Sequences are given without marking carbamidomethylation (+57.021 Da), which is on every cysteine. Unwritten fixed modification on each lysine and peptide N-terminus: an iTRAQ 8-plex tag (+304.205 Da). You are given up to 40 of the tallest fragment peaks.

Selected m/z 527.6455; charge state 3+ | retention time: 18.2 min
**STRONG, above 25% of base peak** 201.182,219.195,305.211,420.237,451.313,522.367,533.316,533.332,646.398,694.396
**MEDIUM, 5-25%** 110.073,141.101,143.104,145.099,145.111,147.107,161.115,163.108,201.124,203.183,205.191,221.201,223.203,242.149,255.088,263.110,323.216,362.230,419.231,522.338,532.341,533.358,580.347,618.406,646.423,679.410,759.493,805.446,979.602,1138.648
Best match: N(+0.98)LILQGDAK, probability 0.99
Modifications: deamidation on N1
Error: -15.7 ppm
Explained intensity: 43%
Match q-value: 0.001
Order taken from the database: G6-A8
Annotation: 451.313 y1; 694.396 y4; 420.237 b1; 533.316 b2; 646.398 b3; 759.493 b4; 618.406 a3; 242.149 int(LQ); 305.211 whole tag

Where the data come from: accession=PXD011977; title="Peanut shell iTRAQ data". Organism(s): Arachis hypogaea. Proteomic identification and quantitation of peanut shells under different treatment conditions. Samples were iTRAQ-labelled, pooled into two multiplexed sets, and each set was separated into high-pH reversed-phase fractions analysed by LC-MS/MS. Sample details: run type: fraction series; material: shell; extract: high-pH reversed-phase peptide fraction; itraq channels: mixed treatment conditions. The protease here was trypsin. Acquisition instrument: TripleTOF 5600.